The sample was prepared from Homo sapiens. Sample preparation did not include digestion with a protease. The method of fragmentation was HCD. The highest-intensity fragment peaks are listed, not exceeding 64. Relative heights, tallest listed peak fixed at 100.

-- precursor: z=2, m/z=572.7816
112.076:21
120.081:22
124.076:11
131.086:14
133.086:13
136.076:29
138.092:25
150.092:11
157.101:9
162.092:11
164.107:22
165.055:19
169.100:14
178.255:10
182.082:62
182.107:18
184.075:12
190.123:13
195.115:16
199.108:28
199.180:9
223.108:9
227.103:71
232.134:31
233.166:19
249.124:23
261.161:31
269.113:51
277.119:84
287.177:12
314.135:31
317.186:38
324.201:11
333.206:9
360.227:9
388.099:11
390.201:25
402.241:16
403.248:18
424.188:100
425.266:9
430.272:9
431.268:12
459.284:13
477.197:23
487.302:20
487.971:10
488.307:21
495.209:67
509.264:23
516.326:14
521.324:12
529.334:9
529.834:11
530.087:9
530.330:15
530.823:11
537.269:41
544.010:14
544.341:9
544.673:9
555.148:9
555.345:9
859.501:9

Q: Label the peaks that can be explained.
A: 182.082 (y1 +Y) | 269.113 (y2 +S) | 495.209 (y4 +PE) | 277.119 (b2 +FE) | 424.188 (b3 +F) | 537.269 (b4 +I) | 477.197 (y4-H2O) | 249.124 (a2) | 314.135 (int PES) | 390.201 (int EFI) | 120.081 (imm F) | 136.076 (imm Y)

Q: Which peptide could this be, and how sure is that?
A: FEFIIPESY
Posterior probability: 99%
Alternatives: nothing close

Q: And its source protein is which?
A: Transcriptional regulator Kaiso (ZBTB33, Q86T24), residues 664 to 672.